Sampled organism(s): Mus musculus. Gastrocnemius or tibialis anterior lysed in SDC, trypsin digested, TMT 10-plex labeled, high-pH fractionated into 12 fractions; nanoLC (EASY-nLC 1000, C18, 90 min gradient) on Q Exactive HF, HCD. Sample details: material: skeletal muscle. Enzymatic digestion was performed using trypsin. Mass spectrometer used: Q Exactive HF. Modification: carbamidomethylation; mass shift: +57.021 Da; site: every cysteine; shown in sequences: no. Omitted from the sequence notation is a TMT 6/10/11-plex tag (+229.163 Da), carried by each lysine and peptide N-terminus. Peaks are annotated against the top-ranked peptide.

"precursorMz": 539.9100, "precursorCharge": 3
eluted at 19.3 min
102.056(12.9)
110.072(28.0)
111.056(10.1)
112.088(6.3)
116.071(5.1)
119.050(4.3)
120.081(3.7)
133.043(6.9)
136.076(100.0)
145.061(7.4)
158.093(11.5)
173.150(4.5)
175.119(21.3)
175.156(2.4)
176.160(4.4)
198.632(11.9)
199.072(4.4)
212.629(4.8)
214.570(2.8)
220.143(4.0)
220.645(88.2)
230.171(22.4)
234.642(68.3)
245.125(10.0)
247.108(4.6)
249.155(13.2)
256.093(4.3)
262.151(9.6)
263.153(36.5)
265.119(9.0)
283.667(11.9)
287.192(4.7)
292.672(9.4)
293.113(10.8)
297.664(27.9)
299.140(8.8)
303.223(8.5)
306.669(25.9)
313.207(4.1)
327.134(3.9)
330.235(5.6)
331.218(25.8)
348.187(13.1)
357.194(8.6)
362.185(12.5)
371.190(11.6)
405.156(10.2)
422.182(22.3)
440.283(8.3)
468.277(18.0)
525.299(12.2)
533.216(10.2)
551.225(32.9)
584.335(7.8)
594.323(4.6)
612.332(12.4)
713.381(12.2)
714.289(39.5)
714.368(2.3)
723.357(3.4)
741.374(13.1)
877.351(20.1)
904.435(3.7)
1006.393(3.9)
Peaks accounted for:
175.12  y1
262.15  y2
422.18  y3
551.23  y4
714.29  y5
877.35  y6
1006.39  y7
331.22  b1
468.28  b2
234.64  b2++
525.30  b3
263.15  b3++
612.33  b4
306.67  b4++
741.37  b5
371.19  b5++
904.44  b6
158.09  y1-NH3
245.13  y2-NH3
405.16  y3-NH3
533.22  y4-H2O
594.32  b4-H2O
297.66  b4-H2O++
723.36  b5-H2O
362.19  b5-H2O++
303.22  a1
440.28  a2
584.34  a4
713.38  a5
145.06  int GS
265.12  int EY-CO
293.11  int EY
299.14  int YY-CO
327.13  int YY
102.06  imm E
110.07  imm H
112.09  imm R-NH3
133.04  imm C(cam)
136.08  imm Y
230.17  tag ion
What it could be:
  THGSEYYECSR (confidence 99%)
Chemical formula: C65[13C]4H101N18[15N]O24S
Intensity explained: 76%
Cleavages seen: 10 of 10
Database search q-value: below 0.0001
Protein: E3 ubiquitin-protein ligase ARIH2 (Arih2, Q9Z1K6)
Protein positions: 331-341